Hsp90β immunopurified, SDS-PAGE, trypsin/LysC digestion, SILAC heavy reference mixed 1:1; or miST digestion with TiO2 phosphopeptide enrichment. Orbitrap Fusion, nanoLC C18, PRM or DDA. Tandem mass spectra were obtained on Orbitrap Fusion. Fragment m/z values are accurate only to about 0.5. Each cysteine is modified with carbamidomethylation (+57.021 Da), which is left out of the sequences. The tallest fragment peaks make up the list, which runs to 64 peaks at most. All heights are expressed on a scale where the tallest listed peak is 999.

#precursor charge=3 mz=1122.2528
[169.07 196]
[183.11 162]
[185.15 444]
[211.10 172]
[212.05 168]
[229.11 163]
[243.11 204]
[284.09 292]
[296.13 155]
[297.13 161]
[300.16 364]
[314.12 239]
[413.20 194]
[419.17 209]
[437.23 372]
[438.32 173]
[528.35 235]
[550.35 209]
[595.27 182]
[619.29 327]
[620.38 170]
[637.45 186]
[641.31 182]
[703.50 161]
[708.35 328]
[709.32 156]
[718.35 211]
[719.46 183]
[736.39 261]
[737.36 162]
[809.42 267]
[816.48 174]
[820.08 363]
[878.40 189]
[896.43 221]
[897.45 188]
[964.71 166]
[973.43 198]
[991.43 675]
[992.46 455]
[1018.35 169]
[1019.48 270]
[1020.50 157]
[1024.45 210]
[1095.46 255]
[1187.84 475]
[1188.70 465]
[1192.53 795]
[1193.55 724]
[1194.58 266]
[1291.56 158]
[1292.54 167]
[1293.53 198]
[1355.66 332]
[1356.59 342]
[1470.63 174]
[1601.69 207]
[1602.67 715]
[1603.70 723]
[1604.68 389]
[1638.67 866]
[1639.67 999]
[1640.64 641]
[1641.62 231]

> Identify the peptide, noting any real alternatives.
LDDK[Label:13C(6)15N(2)]DLPSVPPLELSVPADYPAQSPLWIDR[Label:13C(6)15N(4)]
Reliability: confident, 99%

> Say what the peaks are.
185.15: y1 | 211.10: b2-H2O | 229.11: b2 | 300.16: y2 | 413.20: y3 | 595.27: b5 | 708.35: b6 | 709.32: b6 iso1 | 809.42: y6 | 820.08: y14 2+ | 878.40: y7-H2O | 896.43: y7 | 973.43: b9-H2O | 991.43: b9 | 992.46: b9 iso1 | 1024.45: y8 | 1095.46: y9 | 1187.84: y21 2+ | 1192.53: y10 | 1193.55: y10 iso1 | 1355.66: y11 | 1356.59: y11 iso1 | 1470.63: y12 | 1638.67: y14 | 1639.67: y14 iso1

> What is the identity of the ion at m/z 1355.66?
The annotation at m/z 1355.66 is y11, which stands for the last 11 residues (YPAQSPLWIDR), charge 1+.

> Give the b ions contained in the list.
b2, b5, b6 and b9.

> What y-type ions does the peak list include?
y1, y2, y3, y6, y7, y8, y9, y10, y11, y12, y14 and y21.